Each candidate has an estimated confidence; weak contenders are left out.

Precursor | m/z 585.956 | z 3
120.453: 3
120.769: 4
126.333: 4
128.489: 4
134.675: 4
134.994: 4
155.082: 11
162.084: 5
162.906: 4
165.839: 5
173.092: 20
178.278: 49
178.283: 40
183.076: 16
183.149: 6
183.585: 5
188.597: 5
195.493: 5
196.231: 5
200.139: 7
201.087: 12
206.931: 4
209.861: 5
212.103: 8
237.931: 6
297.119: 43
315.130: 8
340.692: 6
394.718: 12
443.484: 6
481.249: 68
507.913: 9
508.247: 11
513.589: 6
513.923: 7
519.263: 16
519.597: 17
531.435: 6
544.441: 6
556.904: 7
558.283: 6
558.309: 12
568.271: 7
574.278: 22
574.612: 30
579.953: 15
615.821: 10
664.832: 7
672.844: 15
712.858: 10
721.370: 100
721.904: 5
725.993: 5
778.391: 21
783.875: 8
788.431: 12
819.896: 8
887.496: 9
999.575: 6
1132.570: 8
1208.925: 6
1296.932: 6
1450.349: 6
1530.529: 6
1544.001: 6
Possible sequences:
  EANPNDEVVHIDLYK, 99%
Modified residues: none
Elemental formula: C77H118N20O27
Monoisotopic mass: 1754.8475 Da
Intensity explained: 51%
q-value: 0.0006
Protein: FMN-dependent NADH:quinone oxidoreductase 2 (azoR2, O32224)
Location: 32-46
Taxon: Bacillus subtilis
Neutral mass: 1754.846 Da
Order not fixed by the main ion series: E1-A2, E7-V8, H10-K15
Fragment annotation: y6 (788.431) | y6++ (394.718) | y7 (887.496) | y9++ (558.309) | y10++ (615.821) | y11++ (672.844) | y12++ (721.370) | y12+++ (481.249) | y13++ (778.391) | y13+++ (519.263) | b2 (201.087) | b3 (315.130) | y12-NH3++ (712.858) | b2-H2O (183.076) | b3-H2O (297.119) | a2 (173.092) | p-H2O+++ (579.953) | y13+++ iso1 (519.597)

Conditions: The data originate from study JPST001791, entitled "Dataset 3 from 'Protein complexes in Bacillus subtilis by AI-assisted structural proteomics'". The sample originates from Bacillus subtilis subsp. subtilis str. 168. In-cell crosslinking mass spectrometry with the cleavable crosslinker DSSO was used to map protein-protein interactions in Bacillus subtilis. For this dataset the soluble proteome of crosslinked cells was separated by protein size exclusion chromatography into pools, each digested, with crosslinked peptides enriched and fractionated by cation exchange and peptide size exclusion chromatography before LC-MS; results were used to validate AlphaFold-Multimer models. Cells crosslinked in suspension with DSSO, lysed; soluble proteome fractionated by protein SEC into pools; tryptic digestion; crosslinked peptides enriched by SCX and separated by peptide SEC; Orbitrap Fusion Lumos or Q Exactive HF LC-MS/MS. The sample: strain: 168; material: cells, soluble proteome; treatment: in-cell crosslinking with DSSO; extract: crosslinked peptides enriched by cation exchange and size exclusion chromatography. Enzyme used for proteolysis: trypsin. Run on Orbitrap Fusion Lumos.